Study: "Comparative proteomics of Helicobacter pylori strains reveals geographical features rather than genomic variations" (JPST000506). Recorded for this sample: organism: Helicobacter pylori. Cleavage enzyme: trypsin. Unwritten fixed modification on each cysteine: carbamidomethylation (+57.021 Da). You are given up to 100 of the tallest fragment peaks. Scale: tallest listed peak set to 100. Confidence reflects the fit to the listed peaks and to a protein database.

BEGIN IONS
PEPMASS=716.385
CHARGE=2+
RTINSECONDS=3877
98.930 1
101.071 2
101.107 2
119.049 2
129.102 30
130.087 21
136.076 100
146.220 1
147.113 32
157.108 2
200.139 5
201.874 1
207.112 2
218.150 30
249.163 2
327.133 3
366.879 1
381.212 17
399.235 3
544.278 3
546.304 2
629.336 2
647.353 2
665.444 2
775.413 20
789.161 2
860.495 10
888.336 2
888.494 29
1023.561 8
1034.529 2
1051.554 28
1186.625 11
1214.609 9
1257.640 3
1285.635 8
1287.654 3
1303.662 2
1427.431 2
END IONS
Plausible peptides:
#1 RLEFTQLYYAK - 0.99
Modifications: none | Chemical formula: C68H102N16O18 | Bonds covered: 8 of 10 | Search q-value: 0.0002 | Source protein: Small ribosomal subunit protein uS8 (rpsH, P66621) | Residues: 20-30 | Protein's organism: Helicobacter pylori | Measured neutral mass: 1430.755 Da | Order not shown by the fragments: R1-E3
Ions assigned: 101.071 = immonium Q, 101.107 = immonium K, 129.102 = y1-H2O, 130.087 = y1-NH3, 136.076 = immonium Y, 147.113 = y1, 200.139 = y2-H2O, 218.150 = y2, 327.133 = int(YY), 381.212 = y3, 399.235 = b3, 544.278 = y4, 546.304 = b4, 629.336 = b5-H2O, 647.353 = b5, 775.413 = b6, 860.495 = a7, 888.494 = b7, 1023.561 = a8, 1034.529 = b8-NH3, 1051.554 = b8, 1186.625 = a9, 1214.609 = b9, 1257.640 = y10-H2O